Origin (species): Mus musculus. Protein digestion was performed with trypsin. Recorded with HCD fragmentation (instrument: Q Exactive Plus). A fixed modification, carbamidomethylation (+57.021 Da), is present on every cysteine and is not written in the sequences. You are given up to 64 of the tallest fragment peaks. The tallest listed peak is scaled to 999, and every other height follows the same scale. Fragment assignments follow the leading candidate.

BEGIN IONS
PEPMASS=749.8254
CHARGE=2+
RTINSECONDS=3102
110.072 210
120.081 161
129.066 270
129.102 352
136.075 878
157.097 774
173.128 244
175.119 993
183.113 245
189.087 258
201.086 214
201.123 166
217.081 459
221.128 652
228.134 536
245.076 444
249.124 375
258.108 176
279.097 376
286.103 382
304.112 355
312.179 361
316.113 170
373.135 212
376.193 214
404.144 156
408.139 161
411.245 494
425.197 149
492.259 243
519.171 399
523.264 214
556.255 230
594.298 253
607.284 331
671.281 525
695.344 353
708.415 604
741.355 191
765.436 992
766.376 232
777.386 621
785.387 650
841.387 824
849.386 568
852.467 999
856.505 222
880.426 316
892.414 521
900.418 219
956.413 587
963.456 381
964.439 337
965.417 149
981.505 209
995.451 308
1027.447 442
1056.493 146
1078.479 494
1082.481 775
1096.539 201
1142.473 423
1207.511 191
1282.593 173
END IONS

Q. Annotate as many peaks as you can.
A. 175.119 [y1 +R]; 556.255 [y4 +M(ox)AY]; 671.281 [y5 +D]; 841.387 [y7 +GI]; 956.413 [y8 +D]; 1027.447 [y9 +A]; 1142.473 [y10 +D]; 157.097 [b2 +VG]; 228.134 [b3 +A]; 492.259 [y4-CH4SO]; 607.284 [y5-CH4SO]; 777.386 [y7-CH4SO]; 892.414 [y8-CH4SO]; 963.456 [y9-CH4SO]; 1078.479 [y10-CH4SO]; 129.102 [a2]; 258.108 [int(GAE)]; 316.113 [int(AED)]; 373.135 [int(GAED)]; 136.075 [imm. Y]

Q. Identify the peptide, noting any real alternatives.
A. VGAEDADGIDM(ox)AYR
Conf.: high, 99%
Not ruled out: nothing close
Another precursor seems to contribute: SESLSDNATAFSNR/2 at m/z 749.85, with 217.081 [b2]; 304.112 [b3]; 376.193 [y3]; 523.264 [y4]; 594.298 [y5]; 695.344 [y6]; 880.426 [y8]; 995.451 [y9]; 1082.481 [y10]; 1282.593 [y12]